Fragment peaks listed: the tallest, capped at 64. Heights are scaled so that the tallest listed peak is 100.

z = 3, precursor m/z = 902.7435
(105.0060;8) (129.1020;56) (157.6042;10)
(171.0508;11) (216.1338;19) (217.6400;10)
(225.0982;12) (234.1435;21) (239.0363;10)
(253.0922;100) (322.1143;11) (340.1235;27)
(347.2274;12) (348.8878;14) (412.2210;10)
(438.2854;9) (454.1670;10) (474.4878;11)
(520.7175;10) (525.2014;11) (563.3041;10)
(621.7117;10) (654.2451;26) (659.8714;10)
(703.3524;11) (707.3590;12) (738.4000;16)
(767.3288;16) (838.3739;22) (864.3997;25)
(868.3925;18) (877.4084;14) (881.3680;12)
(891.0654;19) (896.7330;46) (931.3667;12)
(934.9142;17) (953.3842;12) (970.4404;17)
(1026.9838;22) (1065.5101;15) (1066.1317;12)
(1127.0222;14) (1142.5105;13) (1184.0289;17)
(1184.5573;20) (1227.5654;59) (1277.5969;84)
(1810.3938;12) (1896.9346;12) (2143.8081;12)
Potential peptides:
1. DHSNAELADSSSSKPDNLMGSTDLSK (0.99)
Mods: none | Calculated mass: 2705.2086 Da | Error: +0.0 ppm | Order not fixed by the main ion series: P15-D16, N17-L18, G20-S21, T22-D23, S25-K26
Fragment ions:
234.1435	y2 +SK
347.2274	y3 +L
563.3041	y5 +TD
707.3590	y7 +GS
1065.5101	y10 +NLM
1277.5969	y12 +PD
703.3524	y13++ +K
877.4084	y17++
970.4404	y19++ +AD
1026.9838	y20++ +L
1127.0222	y22++ +AE
1227.5654	y24++ +SN
864.3997	y25+++ +H
253.0922	b2 +DH
340.1235	b3 +S
454.1670	b4 +N
525.2014	b5 +A
654.2451	b6 +E
767.3288	b7 +L
838.3739	b8 +A
953.3842	b9 +D
520.7175	b10++ +S
934.9142	b18++
129.1020	y1-H2O
216.1338	y2-H2O
322.1143	b3-H2O
225.0982	a2
896.7330	p-H2O+++

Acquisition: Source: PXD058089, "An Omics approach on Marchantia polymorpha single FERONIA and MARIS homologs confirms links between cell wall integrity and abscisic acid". organism=Marchantia polymorpha. Recorded for this sample: run type: fraction series; material: thallus with rhizoids; pooled conditions: Tak-1, Tak-2, Mpfer-1, Mpmri-1; extract: strong cation exchange fractionation; fraction: SCX fraction 6. Protease used: trypsin. Spectra from Q Exactive Plus, fragmentation method HCD.